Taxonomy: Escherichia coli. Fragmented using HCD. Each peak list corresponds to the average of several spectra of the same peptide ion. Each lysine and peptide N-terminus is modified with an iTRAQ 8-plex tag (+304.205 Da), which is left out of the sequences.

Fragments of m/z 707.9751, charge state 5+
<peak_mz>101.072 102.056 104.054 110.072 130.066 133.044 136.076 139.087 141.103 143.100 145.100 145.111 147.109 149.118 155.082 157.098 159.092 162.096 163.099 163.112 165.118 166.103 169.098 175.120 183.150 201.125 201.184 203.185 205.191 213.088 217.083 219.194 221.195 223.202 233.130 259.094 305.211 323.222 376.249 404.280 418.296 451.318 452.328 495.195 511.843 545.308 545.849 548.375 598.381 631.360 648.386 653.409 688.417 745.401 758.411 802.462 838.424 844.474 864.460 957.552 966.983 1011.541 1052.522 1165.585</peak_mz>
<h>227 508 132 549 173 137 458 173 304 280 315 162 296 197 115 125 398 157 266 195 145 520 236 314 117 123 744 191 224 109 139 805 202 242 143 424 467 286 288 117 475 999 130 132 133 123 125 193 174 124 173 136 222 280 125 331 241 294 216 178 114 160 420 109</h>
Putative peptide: ITESEFLWQHNQDPMAVDKLAEGIR [0.90]
Mods: only the fixed ones
Matched intensity: 28%
Cleavages seen: 9 of 24
Protein's organism: Escherichia coli
Stretches of unproven order: T2-E3, S4-E5, L7-D13, P14-M15, A16-D18, K19-L20, A21-I24
What each peak is: Q immonium 101.072 | E immonium 102.056 | M immonium 104.054 | H immonium 110.072 | W immonium 159.092 | y1 175.120 | whole tag 305.211 | b1 418.296 | internal HNQD 495.195 | y5 545.308 | y7(2+) 545.849 | b3 648.386 | y10(2+) 688.417 | y12(2+) 802.462 | b5 864.460 | b13(2+) 966.983 | b6 1011.541